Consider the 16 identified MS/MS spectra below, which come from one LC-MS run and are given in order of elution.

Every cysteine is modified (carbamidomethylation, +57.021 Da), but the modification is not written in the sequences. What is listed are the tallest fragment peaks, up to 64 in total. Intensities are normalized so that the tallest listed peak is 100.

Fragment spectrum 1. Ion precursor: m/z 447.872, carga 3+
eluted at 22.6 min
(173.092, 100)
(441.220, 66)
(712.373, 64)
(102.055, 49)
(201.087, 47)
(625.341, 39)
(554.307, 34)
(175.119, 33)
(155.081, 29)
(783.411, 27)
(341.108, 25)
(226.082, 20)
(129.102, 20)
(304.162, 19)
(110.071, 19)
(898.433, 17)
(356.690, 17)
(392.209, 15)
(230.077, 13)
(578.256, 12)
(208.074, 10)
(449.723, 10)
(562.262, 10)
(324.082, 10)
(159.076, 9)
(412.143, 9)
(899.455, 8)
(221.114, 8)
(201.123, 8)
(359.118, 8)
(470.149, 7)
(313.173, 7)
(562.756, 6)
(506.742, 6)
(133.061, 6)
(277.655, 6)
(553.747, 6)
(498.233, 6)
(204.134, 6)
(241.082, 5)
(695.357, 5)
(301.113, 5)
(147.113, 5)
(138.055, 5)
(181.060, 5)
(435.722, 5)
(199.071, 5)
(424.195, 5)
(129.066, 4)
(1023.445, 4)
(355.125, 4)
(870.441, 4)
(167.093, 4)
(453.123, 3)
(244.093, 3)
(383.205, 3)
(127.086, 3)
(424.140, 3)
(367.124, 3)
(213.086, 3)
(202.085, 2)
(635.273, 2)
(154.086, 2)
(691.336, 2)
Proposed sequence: AEENDASAIHER [99%]
Residues the ladder does not order: A1-E2
What each peak is: 102.055: immonium E, 110.071: immonium H, 159.076: int(AS), 173.092: a2, 175.119: y1, 201.087: b2, 221.114: y3++, 226.082: int(EN-H2O), 230.077: int(ND), 244.093: int(EN), 277.655: y4++, 301.113: int(NDA), 304.162: y2, 313.173: y5++, 341.108: int(END-H2O), 356.690: y6++, 359.118: int(END), 383.205: y7-H2O++, 392.209: y7++, 424.195: y3-NH3, 441.220: y3, 449.723: y8++, 498.233: y9-NH3++, 506.742: y9++, 554.307: y4, 562.262: y10-H2O++, 562.756: y10-NH3++, 625.341: y5, 712.373: y6, 783.411: y7, 898.433: y8

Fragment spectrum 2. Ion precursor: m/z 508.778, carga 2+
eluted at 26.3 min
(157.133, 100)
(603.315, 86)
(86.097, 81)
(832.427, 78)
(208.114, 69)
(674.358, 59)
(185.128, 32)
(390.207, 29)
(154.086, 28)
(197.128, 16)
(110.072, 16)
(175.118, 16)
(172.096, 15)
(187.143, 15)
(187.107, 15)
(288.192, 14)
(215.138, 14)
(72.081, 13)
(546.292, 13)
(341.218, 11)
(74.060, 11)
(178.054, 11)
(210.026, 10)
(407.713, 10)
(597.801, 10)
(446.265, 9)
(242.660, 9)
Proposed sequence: ALGTAGGVASGR [99%]
Residues the ladder does not order: A1-L2, G3-T4, G7-V8, A9-G11
What each peak is: 72.081: immonium V, 74.060: immonium T, 86.097: immonium L/I, 157.133: a2, 175.118: y1, 185.128: b2, 390.207: y4, 407.713: y10-H2O++, 546.292: y6, 603.315: y7, 674.358: y8, 832.427: y10

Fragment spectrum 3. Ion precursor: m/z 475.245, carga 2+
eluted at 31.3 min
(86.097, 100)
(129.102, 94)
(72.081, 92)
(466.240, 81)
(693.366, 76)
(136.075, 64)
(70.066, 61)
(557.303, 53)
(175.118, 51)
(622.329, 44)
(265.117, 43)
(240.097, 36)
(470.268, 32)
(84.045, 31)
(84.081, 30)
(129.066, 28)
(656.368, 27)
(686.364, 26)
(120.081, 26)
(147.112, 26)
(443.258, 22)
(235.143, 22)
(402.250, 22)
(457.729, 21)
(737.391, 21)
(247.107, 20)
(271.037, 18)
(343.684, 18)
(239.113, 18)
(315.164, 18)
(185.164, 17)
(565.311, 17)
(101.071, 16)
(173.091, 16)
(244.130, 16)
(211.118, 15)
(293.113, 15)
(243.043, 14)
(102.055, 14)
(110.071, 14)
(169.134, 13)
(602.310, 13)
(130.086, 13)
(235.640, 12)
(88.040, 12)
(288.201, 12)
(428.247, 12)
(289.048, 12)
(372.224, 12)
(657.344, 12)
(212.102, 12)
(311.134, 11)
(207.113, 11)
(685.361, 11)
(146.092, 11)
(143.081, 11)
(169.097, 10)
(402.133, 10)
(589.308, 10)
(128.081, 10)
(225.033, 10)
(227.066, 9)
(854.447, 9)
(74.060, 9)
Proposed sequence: QQAGYNIR [99%]
Residues the ladder does not order: none
What each peak is: 84.045: immonium Q-NH3, 86.097: immonium L/I, 101.071: a1, 136.075: immonium Y, 175.118: y1, 239.113: b2-H2O, 240.097: b2-NH3, 288.201: y2, 311.134: b3-NH3, 402.250: y3, 466.240: p-H2O++, 565.311: y4, 622.329: y5, 693.366: y6

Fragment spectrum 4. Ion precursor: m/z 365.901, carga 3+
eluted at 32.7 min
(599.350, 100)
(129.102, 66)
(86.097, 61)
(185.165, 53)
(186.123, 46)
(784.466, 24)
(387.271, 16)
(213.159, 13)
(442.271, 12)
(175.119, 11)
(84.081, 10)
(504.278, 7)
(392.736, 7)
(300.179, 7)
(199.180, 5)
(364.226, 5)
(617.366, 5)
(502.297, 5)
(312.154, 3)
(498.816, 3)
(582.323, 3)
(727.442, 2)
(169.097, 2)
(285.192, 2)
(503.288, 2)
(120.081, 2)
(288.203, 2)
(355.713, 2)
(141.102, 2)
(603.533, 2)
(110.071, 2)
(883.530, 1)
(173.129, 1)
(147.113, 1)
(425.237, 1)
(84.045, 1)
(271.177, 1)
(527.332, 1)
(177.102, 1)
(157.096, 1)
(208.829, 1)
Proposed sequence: VLVGKPDVIR [99%]
Residues the ladder does not order: none
What each peak is: 84.081: immonium K-NH3, 86.097: immonium L/I, 129.102: int(VG-CO), 157.096: int(VG), 175.119: y1, 185.165: a2, 186.123: int(GK), 213.159: b2, 271.177: y2-NH3, 285.192: int(VGK), 288.203: y2, 300.179: y5++, 312.154: int(PDV), 355.713: y6-NH3++, 364.226: y6++, 387.271: y3, 392.736: y7++, 425.237: int(PDVI), 442.271: y8++, 498.816: y9++, 502.297: y4, 582.323: y5-NH3, 599.350: y5, 727.442: y6, 784.466: y7, 883.530: y8

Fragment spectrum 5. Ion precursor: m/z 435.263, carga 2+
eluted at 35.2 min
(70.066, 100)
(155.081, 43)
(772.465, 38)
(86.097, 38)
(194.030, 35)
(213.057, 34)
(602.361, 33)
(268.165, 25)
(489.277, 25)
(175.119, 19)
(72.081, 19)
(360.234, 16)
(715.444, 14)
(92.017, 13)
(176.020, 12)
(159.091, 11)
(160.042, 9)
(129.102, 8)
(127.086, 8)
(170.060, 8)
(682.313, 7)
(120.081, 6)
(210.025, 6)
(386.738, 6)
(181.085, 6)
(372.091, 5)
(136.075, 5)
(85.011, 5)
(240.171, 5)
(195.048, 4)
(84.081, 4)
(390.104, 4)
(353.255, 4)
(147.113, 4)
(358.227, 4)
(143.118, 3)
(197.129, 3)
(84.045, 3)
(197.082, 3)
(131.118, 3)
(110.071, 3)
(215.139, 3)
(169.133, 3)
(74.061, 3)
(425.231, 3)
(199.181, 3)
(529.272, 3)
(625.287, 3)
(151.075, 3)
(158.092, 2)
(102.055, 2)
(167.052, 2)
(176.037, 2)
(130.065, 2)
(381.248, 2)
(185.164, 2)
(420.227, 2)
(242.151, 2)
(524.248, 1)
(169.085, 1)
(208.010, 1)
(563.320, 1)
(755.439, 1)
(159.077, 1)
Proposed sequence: PGLLEGKR [99%]
Residues the ladder does not order: G6-K7
What each peak is: 70.066: immonium P, 84.045: immonium E-H2O, 84.081: immonium K-NH3, 86.097: immonium L/I, 102.055: immonium E, 127.086: a2, 155.081: b2, 158.092: y1-NH3, 175.119: y1, 240.171: a3, 268.165: b3, 353.255: a4, 358.227: y6++, 360.234: y3, 381.248: b4, 386.738: y7++, 489.277: y4, 602.361: y5, 715.444: y6, 755.439: y7-NH3, 772.465: y7

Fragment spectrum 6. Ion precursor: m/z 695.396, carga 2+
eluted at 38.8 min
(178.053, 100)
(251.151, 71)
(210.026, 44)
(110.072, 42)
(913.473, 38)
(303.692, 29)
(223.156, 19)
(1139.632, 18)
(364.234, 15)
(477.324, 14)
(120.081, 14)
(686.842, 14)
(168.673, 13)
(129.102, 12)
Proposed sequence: HLIIPDVGVNGQK [90%]
Residues the ladder does not order: H1-L2, P5-K13
What each peak is: 110.072: immonium H, 129.102: y1-H2O, 223.156: a2, 251.151: b2, 364.234: b3, 477.324: b4, 913.473: y9, 1139.632: y11

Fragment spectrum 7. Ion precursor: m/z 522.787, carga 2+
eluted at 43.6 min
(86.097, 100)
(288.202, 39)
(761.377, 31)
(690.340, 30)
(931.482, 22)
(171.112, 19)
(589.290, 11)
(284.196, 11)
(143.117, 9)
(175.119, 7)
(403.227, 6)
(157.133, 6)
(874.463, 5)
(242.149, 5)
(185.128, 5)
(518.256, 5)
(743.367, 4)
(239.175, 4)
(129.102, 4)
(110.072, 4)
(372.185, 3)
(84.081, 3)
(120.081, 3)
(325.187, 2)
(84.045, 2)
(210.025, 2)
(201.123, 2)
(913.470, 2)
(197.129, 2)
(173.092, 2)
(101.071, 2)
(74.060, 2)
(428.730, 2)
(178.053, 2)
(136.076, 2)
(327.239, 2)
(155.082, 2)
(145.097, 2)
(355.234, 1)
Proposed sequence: IGLATADDIR [99%]
Residues the ladder does not order: none
What each peak is: 74.060: immonium T, 86.097: immonium L/I, 143.117: a2, 145.097: int(AT-CO), 155.082: int(AT-H2O), 157.133: int(LA-CO), 171.112: b2, 173.092: int(AT), 175.119: y1, 185.128: int(LA), 242.149: int(GLA), 284.196: b3, 288.202: y2, 327.239: a4, 355.234: b4, 372.185: y7-H2O++, 403.227: y3, 428.730: y8-H2O++, 518.256: y4, 589.290: y5, 690.340: y6, 743.367: y7-H2O, 761.377: y7, 874.463: y8, 913.470: y9-H2O, 931.482: y9

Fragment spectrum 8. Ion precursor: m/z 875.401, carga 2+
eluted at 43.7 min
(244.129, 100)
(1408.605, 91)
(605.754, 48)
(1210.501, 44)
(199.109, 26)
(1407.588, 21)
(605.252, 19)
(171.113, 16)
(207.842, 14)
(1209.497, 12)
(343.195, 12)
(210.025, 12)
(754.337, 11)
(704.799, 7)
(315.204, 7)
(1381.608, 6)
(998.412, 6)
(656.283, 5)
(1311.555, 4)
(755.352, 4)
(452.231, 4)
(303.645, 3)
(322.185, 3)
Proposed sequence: SGVVPTPDENTSDEFR [90%]
Residues the ladder does not order: S1-V3, P5-T6, P7-N10, T11-E14, F15-R16
What each peak is: 244.129: b3, 315.204: a4, 322.185: y2, 343.195: b4, 605.252: y10++, 754.337: y6, 1209.497: y10, 1407.588: y12

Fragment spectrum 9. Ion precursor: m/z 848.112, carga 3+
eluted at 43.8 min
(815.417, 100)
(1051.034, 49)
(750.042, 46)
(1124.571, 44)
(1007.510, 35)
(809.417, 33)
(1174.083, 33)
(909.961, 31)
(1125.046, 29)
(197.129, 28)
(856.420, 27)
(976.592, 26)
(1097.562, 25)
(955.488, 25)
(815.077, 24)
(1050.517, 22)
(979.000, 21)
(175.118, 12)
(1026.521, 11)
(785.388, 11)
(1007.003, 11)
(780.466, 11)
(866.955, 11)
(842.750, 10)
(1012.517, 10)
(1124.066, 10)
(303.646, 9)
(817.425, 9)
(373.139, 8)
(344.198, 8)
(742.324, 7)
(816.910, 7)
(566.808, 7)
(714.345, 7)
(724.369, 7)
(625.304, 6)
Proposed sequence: VPVFSGHSVSVNAEFERPLSVER [90%]
Residues the ladder does not order: G6-H7, S8-V9, S10-E14, F15-E22
What each peak is: 175.118: y1, 197.129: b2, 566.808: y9++, 724.369: b7, 815.077: y22+++, 816.910: y14++, 909.961: y16++, 1007.003: y18++, 1050.517: y19++, 1124.066: y20++

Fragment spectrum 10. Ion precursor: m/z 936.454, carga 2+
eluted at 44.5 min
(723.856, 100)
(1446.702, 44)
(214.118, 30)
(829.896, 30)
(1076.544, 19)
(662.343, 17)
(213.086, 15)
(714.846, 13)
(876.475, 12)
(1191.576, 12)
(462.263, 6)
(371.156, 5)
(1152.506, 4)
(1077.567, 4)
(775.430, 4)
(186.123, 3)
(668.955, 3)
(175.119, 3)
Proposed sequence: VNPDPGTDAETIAESVTR [99%]
Residues the ladder does not order: V1-N2, P3-D4, P5-T7, A9-E10, A13-E14, S15-T17
What each peak is: 175.119: y1, 186.123: a2, 213.086: int(PD), 214.118: b2, 371.156: int(DPGT), 462.263: y4, 662.343: y6, 714.846: y14-H2O++, 723.856: y14++, 775.430: y7, 829.896: y16++, 876.475: y8, 1076.544: y10, 1191.576: y11, 1446.702: y14

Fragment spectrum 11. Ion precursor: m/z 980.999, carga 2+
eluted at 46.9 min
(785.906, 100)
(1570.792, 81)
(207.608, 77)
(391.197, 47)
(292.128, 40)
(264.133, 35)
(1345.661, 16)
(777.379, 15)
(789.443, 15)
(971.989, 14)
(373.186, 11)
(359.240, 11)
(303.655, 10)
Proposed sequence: QYVPQGGQQWTTLDALR [90%]
Residues the ladder does not order: Q1-Y2, P4-W10, T11-D14, A15-R17
What each peak is: 264.133: a2, 292.128: b2, 359.240: y3, 373.186: b3-H2O, 391.197: b3, 777.379: y14-NH3++, 785.906: y14++, 789.443: y7, 971.989: p-H2O++, 1570.792: y14

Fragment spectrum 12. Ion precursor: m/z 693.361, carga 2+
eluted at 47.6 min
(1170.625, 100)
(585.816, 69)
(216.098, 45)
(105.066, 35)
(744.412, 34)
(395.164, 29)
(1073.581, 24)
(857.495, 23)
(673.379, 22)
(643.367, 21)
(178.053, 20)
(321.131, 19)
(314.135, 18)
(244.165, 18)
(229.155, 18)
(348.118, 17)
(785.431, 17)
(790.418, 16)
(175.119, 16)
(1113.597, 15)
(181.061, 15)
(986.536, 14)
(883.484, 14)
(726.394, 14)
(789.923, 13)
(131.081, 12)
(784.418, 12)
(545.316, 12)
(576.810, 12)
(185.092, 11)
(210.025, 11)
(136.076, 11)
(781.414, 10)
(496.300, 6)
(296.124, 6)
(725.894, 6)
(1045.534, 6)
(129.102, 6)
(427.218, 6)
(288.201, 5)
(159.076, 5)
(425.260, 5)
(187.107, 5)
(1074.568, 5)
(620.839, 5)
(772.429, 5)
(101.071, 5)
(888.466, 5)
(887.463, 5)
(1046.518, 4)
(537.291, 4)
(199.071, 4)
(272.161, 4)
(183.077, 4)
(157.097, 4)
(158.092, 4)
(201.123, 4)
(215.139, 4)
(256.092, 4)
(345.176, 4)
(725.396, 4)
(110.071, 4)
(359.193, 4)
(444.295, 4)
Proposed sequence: SQPSELTFAHLR [99%]
Residues the ladder does not order: S1-Q2
What each peak is: 101.071: immonium Q, 110.071: immonium H, 157.097: int(PS-CO), 158.092: y1-NH3, 175.119: y1, 185.092: int(PS), 199.071: b2-NH3, 215.139: int(LT), 216.098: b2, 288.201: y2, 296.124: b3-NH3, 314.135: int(PSE), 425.260: y3, 427.218: int(PSEL), 496.300: y4, 537.291: y9++, 576.810: y10-H2O++, 585.816: y10++, 643.367: y5, 726.394: y6-H2O, 744.412: y6, 857.495: y7, 986.536: y8, 1073.581: y9, 1170.625: y10

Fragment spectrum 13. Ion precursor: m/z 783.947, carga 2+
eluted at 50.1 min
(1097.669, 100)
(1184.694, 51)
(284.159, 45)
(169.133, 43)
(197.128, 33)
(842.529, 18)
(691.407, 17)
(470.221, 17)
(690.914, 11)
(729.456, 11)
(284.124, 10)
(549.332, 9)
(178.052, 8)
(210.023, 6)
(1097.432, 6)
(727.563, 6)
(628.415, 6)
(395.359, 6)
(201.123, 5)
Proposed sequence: GEPVSPSAITALVAVR [90%]
Residues the ladder does not order: G1-E2, P6-I9, A11-R16
What each peak is: 169.133: int(PV-CO), 197.128: int(PV), 284.124: b3, 284.159: int(PVS), 470.221: b5, 549.332: y11++, 628.415: y6, 690.914: y14++, 729.456: y7, 1097.669: y11, 1184.694: y12

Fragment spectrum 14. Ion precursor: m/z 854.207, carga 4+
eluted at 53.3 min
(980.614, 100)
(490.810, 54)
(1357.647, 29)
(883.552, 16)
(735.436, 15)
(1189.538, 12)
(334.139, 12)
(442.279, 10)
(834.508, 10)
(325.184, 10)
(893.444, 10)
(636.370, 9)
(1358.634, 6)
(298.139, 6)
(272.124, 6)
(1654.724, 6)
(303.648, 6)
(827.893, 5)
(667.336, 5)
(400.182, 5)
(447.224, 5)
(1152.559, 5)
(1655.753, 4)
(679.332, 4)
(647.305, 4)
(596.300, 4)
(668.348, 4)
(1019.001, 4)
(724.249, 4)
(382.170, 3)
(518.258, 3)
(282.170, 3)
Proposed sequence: ADFLAEAEGREPAPEAPVQGVDALPPGSALLVVK [90%]
Residues the ladder does not order: A1-F3, A7-E11, P12-A13, P14-A16, P17-L24, P26-K34
What each peak is: 272.124: int(AEA), 298.139: int(EPA), 325.184: int(PVQ), 334.139: b3, 400.182: int(QGVD), 442.279: y9++, 447.224: b4, 490.810: y10++, 518.258: b5, 596.300: int(PVQGVD), 647.305: b6, 679.332: b13++, 827.893: b16++, 883.552: y9, 980.614: y10, 1152.559: b23-NH3++, 1189.538: b11, 1357.647: b13

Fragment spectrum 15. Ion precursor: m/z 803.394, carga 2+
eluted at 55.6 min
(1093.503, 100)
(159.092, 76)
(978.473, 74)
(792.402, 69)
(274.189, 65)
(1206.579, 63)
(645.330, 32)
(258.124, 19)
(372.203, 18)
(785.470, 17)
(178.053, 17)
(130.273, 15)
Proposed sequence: AAAWLDWFAANDVR [90%]
Residues the ladder does not order: A1-W4, A9-D12, V13-R14
What each peak is: 159.092: immonium W, 258.124: int(AW), 274.189: y2, 645.330: y6, 792.402: y7, 978.473: y8, 1093.503: y9, 1206.579: y10

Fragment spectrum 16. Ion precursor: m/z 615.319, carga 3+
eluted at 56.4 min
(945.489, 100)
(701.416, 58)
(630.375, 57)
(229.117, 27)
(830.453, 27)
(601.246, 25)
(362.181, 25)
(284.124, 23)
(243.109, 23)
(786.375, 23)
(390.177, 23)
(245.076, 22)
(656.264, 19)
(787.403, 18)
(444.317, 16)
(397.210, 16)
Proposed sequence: AGNFPADIIDEAADVVVK [90%]
Residues the ladder does not order: A1-N3, P5-I8, A13-D14, V15-K18
What each peak is: 229.117: int(DI), 243.109: b3, 245.076: int(DE), 284.124: int(PAD), 362.181: a4, 390.177: b4, 397.210: int(PADI), 444.317: y4, 630.375: y6, 656.264: b7-NH3, 701.416: y7, 786.375: b8, 830.453: y8, 945.489: y9

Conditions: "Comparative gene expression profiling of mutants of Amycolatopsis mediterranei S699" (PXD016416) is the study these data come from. Taxonomy: Amycolatopsis mediterranei S699. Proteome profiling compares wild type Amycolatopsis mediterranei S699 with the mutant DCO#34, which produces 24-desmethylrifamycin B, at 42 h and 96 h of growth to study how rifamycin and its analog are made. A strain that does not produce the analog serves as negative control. Sample details: material: cells. The proteins had been digested by trypsin. Instrument for these spectra: Q Exactive.